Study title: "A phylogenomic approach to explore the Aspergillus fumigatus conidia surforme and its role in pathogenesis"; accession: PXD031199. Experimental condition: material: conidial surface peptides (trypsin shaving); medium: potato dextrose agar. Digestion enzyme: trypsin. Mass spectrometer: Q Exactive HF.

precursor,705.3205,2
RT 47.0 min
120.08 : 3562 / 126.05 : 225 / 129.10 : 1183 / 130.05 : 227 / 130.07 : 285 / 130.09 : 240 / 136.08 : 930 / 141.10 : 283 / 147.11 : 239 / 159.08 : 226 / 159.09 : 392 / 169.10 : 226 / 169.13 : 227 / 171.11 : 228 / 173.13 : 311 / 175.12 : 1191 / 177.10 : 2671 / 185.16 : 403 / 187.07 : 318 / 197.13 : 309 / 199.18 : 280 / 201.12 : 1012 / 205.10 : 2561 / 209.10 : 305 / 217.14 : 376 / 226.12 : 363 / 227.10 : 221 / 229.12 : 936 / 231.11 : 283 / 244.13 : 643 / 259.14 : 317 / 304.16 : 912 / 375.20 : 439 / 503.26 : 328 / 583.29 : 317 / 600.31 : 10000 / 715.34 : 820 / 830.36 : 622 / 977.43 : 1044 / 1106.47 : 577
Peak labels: 600.31 is y6, 120.08 is immonium F, 177.10 is a2, 205.10 is b2, 175.12 is y1, 977.43 is y9, 201.12 is internal VE-CO, 229.12 is internal VE, 304.16 is b3, 715.34 is y7, 830.36 is y8, 1106.47 is b11, 375.20 is y3, 226.12 is internal PGA, 503.26 is y5, 583.29 is y6-NH3
Top hit: GFVEFDDPGAAER
Confidence: 0.99
Modified residues: none | Chemical formula: C62H88N16O22 | Calculated mass: 1408.6259 Da | Measured neutral mass: 1408.626 Da